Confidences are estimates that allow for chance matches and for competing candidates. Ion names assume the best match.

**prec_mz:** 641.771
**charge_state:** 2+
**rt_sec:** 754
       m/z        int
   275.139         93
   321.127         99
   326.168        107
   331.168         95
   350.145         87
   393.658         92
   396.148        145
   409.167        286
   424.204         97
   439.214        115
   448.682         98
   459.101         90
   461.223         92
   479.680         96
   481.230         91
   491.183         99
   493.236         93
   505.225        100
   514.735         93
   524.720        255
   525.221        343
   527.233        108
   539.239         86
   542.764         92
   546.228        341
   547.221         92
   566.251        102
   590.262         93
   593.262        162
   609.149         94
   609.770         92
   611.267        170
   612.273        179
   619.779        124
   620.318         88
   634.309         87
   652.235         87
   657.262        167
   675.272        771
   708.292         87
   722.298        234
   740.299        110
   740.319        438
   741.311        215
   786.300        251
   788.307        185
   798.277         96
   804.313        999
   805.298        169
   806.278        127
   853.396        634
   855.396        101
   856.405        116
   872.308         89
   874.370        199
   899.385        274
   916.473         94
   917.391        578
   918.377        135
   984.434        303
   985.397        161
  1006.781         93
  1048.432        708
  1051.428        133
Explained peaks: y3 +M[Oxidation]DK 409.167, y4 +H 546.228, y5 +E 675.272, y6 +E 804.313, y7 +L 917.391, y8 +M 1048.432, y8^2+ 524.720, b7 874.370, y5-18 657.262, y6-64 740.319, y6-18 786.300, y6-18^2+ 393.658, y7-64 853.396, y7-18 899.385, y8-64 984.434, b4-18 461.223, b5-18 590.262, p-64^2+ 609.770, EEH internal 396.148
Top candidate: SFMLEEHM[Oxidation]DK
Confidence in the match: firm, 99%
Mods: oxidation on M8
Theoretical neutral mass: 1281.5370 Da
Explained intensity: 55%
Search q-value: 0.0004
Neutral mass: 1281.527 Da
Residues whose order the peaks leave open: S1-F2, M8-K10

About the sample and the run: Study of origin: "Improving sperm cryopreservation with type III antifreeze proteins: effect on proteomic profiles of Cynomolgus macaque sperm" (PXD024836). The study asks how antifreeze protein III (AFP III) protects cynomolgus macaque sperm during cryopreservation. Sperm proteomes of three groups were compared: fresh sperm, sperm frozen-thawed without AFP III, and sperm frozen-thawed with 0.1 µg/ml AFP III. For digestion, trypsin was used. Tandem mass spectra were obtained on timsTOF Pro.